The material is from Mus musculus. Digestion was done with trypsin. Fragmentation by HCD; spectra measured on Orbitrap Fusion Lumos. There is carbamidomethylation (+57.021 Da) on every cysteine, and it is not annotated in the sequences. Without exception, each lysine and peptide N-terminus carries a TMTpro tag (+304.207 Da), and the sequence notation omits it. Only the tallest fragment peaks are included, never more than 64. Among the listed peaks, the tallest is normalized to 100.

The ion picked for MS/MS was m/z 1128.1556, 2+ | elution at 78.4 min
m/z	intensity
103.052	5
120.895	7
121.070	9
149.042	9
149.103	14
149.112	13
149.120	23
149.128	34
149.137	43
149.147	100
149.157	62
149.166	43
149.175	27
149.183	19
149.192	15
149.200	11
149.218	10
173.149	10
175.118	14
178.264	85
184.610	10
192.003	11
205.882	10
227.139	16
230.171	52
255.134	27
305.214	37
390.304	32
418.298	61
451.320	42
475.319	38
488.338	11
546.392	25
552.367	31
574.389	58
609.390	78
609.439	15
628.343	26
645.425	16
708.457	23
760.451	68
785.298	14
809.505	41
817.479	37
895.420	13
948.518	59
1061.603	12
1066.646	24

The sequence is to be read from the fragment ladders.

Precursor m/z 1128.1556, charge 2+, neutral mass 2254.297 Da.

y ions: C-terminus first, starting mass water plus a proton (19.018):
y1 451.320: +432.302 = K(+304.21)
y2 552.367: +101.047 = T
y3 609.390: +57.023 = G
y4 708.457: +99.067 = V
y5 809.505: +101.048 = T
y? 1066.646: +257.141 = a gap that may be R + T (this step gives no order)
The gap from the last y ion to the whole peptide (MH+) is 1188.66, which corresponds to a gap (residues unknown)

b ladder as read from the N-terminus, with a proton (1.007) as the base:
b1 418.298: +417.291 = L/I with the terminal +304.21
b2 475.319: +57.021 = G
b3 574.389: +99.070 = V
b4 645.425: +71.036 = A
b5 760.451: +115.026 = D
b6 817.479: +57.028 = G
b7 948.518: +131.039 = M
b8 1061.603: +113.085 = L/I

Across the two ladders, b 1061.603 to the complement of y 1066.646: 128.06 = Q

Partial sequence: LGVADGMLQ[257.141]TVGTK. L stands for leucine or isoleucine, which have the same mass.

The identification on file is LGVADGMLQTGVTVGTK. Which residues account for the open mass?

TGV accounts for the 257.141 gap (calc. 257.138).
Calculated mass 2254.285 Da; observed 2254.297 Da.

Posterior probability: 99%
Annotated peaks: 305.214 [intact tag] | 390.304 [a1] | 418.298 [b1] | 451.320 [y1] | 475.319 [b2] | 546.392 [a3] | 552.367 [y2] | 574.389 [b3] | 609.390 [y3] | 645.425 [b4] | 708.457 [y4] | 760.451 [b5] | 809.505 [y5] | 817.479 [b6] | 948.518 [b7] | 1061.603 [b8] | 1066.646 [y8]